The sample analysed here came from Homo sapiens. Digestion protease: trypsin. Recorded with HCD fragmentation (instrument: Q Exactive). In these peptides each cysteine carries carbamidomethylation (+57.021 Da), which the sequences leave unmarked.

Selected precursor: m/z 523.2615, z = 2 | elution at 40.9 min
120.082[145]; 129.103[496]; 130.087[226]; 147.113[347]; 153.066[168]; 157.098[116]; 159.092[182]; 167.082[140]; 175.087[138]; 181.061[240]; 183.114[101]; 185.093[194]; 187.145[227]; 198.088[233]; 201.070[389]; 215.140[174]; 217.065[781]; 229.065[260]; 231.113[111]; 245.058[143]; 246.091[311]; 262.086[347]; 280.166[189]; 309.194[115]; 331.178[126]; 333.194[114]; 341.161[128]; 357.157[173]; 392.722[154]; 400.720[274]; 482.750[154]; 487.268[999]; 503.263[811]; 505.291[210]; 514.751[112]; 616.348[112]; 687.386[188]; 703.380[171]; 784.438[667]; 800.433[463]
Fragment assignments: {"y1 +K": 147.113, "y2 +W": 333.194, "y4 +P[+15.9949]G": 503.263, "y5 +L": 616.348, "y6 +S": 703.380, "y7 +P": 800.433, "y7²⁺": 400.720, "b2 +MN": 246.091, "y1-H2O": 129.103, "y1-NH3": 130.087, "b2-NH3": 229.065, "precursor-NH3²⁺": 514.751, "P[+15.9949]GW internal": 357.157, "Imm-W": 159.092}
Call: MNPSLP[+15.9949]GWK
Estimated confidence: strong
Modified residues: oxidation on P6
Calculated mass: 1044.5063 Da
Error: +2.1 ppm
Protein: Phosphoenolpyruvate carboxykinase, cytosolic [GTP] (PCK1, P35558)
Peptide ends: one end was not made by the enzyme
Stretches of unproven order: M1-N2, P6-G7